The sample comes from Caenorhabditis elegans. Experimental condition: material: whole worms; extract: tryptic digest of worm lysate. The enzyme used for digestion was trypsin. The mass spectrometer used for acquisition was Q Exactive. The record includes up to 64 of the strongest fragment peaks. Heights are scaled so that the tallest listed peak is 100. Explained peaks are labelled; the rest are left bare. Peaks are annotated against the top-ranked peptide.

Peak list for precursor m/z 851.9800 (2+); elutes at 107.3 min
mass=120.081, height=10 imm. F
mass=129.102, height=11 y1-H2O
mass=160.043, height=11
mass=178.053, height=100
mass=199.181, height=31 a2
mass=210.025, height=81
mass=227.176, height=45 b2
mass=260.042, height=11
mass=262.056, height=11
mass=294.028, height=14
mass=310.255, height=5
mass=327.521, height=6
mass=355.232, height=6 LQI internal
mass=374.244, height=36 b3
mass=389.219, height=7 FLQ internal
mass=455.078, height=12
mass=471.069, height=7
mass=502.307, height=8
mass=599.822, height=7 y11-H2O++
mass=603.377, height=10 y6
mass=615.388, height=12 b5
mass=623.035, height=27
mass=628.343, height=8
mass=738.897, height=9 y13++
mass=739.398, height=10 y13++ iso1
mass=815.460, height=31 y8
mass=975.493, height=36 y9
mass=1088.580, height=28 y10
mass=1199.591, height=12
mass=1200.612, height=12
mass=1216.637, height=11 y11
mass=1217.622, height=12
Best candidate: IIFLQIC[Carbamidomethyl]PDGASIKK
Match confidence: 99%
Modifications: carbamidomethylation on C7
Precursor error: -1.9 ppm
Backbone bonds with an ion: 7 of 14
Source protein: Actin-depolymerizing factor 1, isoforms a/b (F53E2.2, Q07750)
Location: 104-118
Organism: Caenorhabditis elegans
Residues whose order the peaks leave open: P8-D9, G10-K15